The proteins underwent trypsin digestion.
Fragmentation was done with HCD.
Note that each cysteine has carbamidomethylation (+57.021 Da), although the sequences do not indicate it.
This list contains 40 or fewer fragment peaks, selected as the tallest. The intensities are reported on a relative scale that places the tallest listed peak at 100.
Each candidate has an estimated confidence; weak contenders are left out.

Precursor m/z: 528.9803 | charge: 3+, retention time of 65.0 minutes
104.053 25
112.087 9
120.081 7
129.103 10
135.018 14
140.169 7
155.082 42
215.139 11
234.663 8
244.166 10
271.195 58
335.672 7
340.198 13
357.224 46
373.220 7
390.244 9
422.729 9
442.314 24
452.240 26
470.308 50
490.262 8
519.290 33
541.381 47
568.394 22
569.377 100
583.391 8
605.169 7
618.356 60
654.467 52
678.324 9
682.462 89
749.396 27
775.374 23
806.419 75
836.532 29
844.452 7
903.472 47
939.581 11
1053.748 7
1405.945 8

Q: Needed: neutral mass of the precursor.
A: Computed: 1583.919 Da. Method: (m/z − 1.00728) × 3.

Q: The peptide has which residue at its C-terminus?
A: Lysine, symbol K.

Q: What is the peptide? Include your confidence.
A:
1) VTRLVLPGMVERSK (prob. 99%)

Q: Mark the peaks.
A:
390.244 y3 +RSK
519.290 y4 +E
618.356 y5 +V
749.396 y6 +M
806.419 y7 +G
903.472 y8 +P
452.240 y8^2
357.224 b3 +VTR
470.308 b4 +L
569.377 b5 +V
682.462 b6 +L
836.532 b8 +PG
129.103 y1-H2O
373.220 y3-NH3
340.198 b3-NH3
442.314 a4
541.381 a5
654.467 a6
155.082 int. PG
104.053 M immonium
112.087 R-NH3 immonium

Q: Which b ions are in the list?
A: b3, b4, b5, b6 and b8.